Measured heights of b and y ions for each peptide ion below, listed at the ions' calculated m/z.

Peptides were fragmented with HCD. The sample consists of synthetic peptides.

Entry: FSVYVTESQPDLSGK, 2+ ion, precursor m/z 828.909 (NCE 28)
204.13 6 y(2)
235.11 13 b(2)
291.17 14 y(3)
334.18 17 b(3)
404.25 8 y(4)
497.24 15 b(4)
519.28 2 y(5)
531.26 1 y(10)++
596.31 5 b(5)
616.33 61 y(6)
662.33 3 y(12)++
697.36 2 b(6)
744.39 6 y(7)
826.40 1 b(7)
831.42 36 y(8)
960.46 24 y(9)
1041.49 1 b(9)
1061.51 100 y(10)
1160.58 43 y(11)
1323.64 34 y(12)
1422.71 4 y(13)
1509.74 1 y(14)

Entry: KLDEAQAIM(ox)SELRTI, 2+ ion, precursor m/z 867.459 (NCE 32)
233.15 9 y(2)
242.19 47 b(2)
357.21 86 b(3)
389.25 36 y(3)
486.26 39 b(4)
502.33 100 y(4)
552.27 5 b(10)++
557.29 52 b(5)
631.38 25 y(5)
685.35 48 b(6)
718.41 68 y(6)
751.39 29 b(13)++
756.39 62 b(7)
801.91 15 b(14)++
865.44 86 y(7)
869.47 52 b(8)
978.53 59 y(8)
1016.51 10 b(9)
1049.57 80 y(9)
1177.62 57 y(10)
1232.58 10 b(11)
1248.66 40 y(11)
1377.70 23 y(12)
1492.73 27 y(13)

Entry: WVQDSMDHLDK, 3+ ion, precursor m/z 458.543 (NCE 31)
147.11 80 y(1)
256.64 16 y(4)++
262.14 67 y(2)
286.15 15 b(2)
375.22 36 y(3)
423.19 27 y(7)++
480.71 29 y(8)++
512.28 70 y(4)
594.27 17 y(10)++
627.31 67 y(5)
758.35 28 y(6)
845.38 58 y(7)
960.41 100 y(8)

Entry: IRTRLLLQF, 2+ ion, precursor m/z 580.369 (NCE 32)
166.09 81 y(1)
264.17 15 b(4)++
270.19 8 b(2)
294.14 26 y(2)
320.72 6 b(5)++
377.26 14 b(6)++
407.23 7 y(3)
433.80 33 b(7)++
497.83 100 b(8)++
523.83 18 y(8)++
789.50 9 y(6)
890.55 53 y(7)

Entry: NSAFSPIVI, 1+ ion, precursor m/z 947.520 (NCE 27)
202.08 18 b(2)
231.17 14 y(2)
273.12 29 b(3)
344.25 1 y(3)
420.19 17 b(4)
441.31 100 y(4)
507.22 27 b(5)
528.34 26 y(5)
604.27 8 b(6)
675.41 3 y(6)
717.36 20 b(7)
746.44 1 y(7)
816.43 20 b(8)

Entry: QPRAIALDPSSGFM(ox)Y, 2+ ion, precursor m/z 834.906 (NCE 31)
182.08 71 y(1)
329.12 51 y(2)
433.25 2 b(8)++
453.26 4 b(4)
476.18 9 y(3)
525.29 4 b(10)++
533.21 4 y(4)
566.34 9 b(5)
597.32 5 b(12)++
620.24 9 y(5)
637.38 8 b(6)
670.85 4 b(13)++
750.46 22 b(7)
804.32 28 y(7)
865.49 100 b(8)
919.35 5 y(8)
1049.57 9 b(10)
1136.61 9 b(11)
1193.63 17 b(12)
1340.70 15 b(13)

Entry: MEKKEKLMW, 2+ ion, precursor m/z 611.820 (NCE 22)
205.10 28 y(1)
261.09 8 b(2)
336.14 16 y(2)
389.19 5 b(3)
481.78 55 y(7)++
509.77 100 b(8)++
546.30 7 y(8)++
646.32 5 b(5)
706.36 9 y(5)
774.42 7 b(6)
834.45 21 y(6)
887.50 16 b(7)
962.55 22 y(7)
1018.54 23 b(8)

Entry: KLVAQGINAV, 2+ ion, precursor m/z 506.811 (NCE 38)
118.09 81 y(1)
189.12 57 y(2)
242.19 15 b(2)
270.68 13 b(5)++
303.17 8 y(3)
341.25 48 b(3)
355.73 1 b(7)++
412.29 34 b(4)
412.75 1 b(8)++
448.27 5 b(9)++
540.35 30 b(5)
597.37 100 b(6)
601.33 1 y(6)
710.46 49 b(7)
824.50 41 b(8)
895.54 7 b(9)

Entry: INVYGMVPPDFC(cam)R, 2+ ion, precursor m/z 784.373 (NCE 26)
175.12 1 y(1)
228.13 20 b(2)
327.20 15 b(3)
335.15 1 y(2)
396.18 1 y(6)++
482.22 4 y(3)
490.27 2 b(4)
547.29 2 b(5)
597.24 1 y(4)
621.28 1 y(10)++
670.81 1 y(11)++
678.33 9 b(6)
694.30 3 y(5)
777.40 12 b(7)
791.35 100 y(6)
874.45 1 b(8)
890.42 15 y(7)
1021.46 6 y(8)
1078.48 22 y(9)
1233.60 1 b(11)
1241.54 18 y(10)
1340.61 4 y(11)
1454.66 1 y(12)

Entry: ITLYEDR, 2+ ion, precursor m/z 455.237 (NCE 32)
175.12 25 y(1)
215.14 28 b(2)
290.15 19 y(2)
291.63 1 y(4)++
328.22 1 b(3)
348.17 2 y(5)++
398.70 1 y(6)++
419.19 16 y(3)
582.25 62 y(4)
695.34 100 y(5)
796.38 72 y(6)

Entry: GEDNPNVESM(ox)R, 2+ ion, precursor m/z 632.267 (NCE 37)
175.12 26 y(1)
187.07 83 b(2)
302.10 36 b(3)
322.15 6 y(2)
409.19 52 y(3)
416.14 5 b(4)
424.70 65 y(7)++
513.19 10 b(5)
538.23 88 y(4)
539.24 10 y(9)++
637.30 54 y(5)
751.34 45 y(6)
848.39 100 y(7)
962.44 6 y(8)
1077.46 6 y(9)

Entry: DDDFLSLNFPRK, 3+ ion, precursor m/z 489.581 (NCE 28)
147.11 2 y(1)
200.64 1 y(3)++
231.06 49 b(2)
274.17 1 y(4)++
303.21 1 y(2)
331.19 5 y(5)++
346.09 37 b(3)
387.73 13 y(6)++
400.27 19 y(3)
431.25 81 y(7)++
487.79 100 y(8)++
493.16 4 b(4)
547.34 16 y(4)
561.33 56 y(9)++
606.24 1 b(5)
618.84 88 y(10)++
661.38 34 y(5)
676.35 12 y(11)++
693.27 1 b(6)
774.46 15 y(6)
861.49 38 y(7)
974.58 7 y(8)

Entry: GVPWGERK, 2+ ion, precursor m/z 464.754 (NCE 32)
147.11 2 y(1)
157.10 4 b(2)
254.15 1 b(3)
303.21 2 y(2)
338.18 4 y(5)++
386.71 100 y(6)++
432.26 1 y(3)
436.24 1 y(7)++
489.28 26 y(4)
626.29 1 b(6)
675.36 26 y(5)
772.41 21 y(6)
782.39 1 b(7)

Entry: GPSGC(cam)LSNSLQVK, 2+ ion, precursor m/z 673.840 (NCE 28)
147.11 69 y(1)
155.08 74 b(2)
242.11 41 b(3)
246.18 42 y(2)
299.14 20 b(4)
374.24 24 y(3)
459.17 27 b(5)
487.32 13 y(4)
572.25 33 b(6)
574.36 16 y(5)
645.33 70 y(12)++
688.40 21 y(6)
775.43 100 y(7)
888.51 56 y(8)
1048.55 31 y(9)
1105.57 54 y(10)
1192.60 47 y(11)
1200.57 11 b(12)